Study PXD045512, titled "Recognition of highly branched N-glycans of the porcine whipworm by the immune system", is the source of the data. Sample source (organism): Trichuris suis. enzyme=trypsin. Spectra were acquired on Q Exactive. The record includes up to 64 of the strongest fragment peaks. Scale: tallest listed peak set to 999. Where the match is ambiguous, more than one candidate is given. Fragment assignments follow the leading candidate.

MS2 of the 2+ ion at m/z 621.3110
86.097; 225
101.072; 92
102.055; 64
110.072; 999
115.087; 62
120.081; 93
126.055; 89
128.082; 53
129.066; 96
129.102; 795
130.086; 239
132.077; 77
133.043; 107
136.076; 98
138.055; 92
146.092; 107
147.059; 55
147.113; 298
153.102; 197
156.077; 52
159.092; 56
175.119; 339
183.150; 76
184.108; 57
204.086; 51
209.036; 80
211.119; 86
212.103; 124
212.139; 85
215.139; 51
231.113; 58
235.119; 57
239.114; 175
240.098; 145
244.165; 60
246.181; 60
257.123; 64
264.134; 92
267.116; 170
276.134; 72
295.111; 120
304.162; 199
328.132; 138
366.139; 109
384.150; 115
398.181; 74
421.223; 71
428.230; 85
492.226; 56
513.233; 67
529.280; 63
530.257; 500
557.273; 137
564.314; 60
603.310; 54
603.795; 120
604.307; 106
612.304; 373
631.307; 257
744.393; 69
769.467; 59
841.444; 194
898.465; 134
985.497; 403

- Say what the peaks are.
  y1 +R = 175.119, y2 +E = 304.162, y4 +PE = 530.257, y5 +T = 631.307, y6 +L = 744.393, y7 +P = 841.444, y7²⁺ = 421.223, y8 +G = 898.465, y9 +S = 985.497, y10²⁺ +Q = 557.273, b2 +QQ = 257.123, y4-NH3 = 513.233, b2-H2O = 239.114, b2-NH3 = 240.098, b4-NH3 = 384.150, a1 = 101.072, precursor-H2O²⁺ = 612.304, imm. L/I = 86.097, imm. E = 102.055

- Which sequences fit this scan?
  QQSGPLTPEER
Match probability: 99%